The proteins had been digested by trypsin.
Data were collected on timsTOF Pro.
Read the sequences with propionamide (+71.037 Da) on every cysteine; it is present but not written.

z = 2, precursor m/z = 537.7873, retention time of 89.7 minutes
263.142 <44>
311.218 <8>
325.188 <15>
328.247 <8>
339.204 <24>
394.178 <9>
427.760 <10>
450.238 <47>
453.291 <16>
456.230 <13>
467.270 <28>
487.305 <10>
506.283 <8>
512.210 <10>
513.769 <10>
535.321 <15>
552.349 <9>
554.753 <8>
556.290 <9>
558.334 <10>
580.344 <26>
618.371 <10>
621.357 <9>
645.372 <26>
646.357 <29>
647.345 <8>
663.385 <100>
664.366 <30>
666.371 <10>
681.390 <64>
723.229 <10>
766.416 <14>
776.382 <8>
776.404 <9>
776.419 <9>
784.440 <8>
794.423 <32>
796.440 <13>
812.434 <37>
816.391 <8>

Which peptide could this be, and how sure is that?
{"QPIQITMPF": "99%"}

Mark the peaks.
263.142 y(2)
394.178 y(3)
339.204 b(3)
467.270 b(4)
580.344 b(5)
681.390 b(6)
812.434 b(7)
450.238 b(4)-NH3
663.385 b(6)-H2O
664.366 b(6)-NH3
794.423 b(7)-H2O
552.349 a(5)
784.440 a(7)

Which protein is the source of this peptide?
CB1 cannabinoid receptor-interacting protein 1 (CNRIP1, Q96F85), residues 103 to 111.

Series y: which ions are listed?
y2 and y3.

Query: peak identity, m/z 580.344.
At m/z 580.344: b(5), corresponding to the first 5 residues (QPIQI), charge 1+.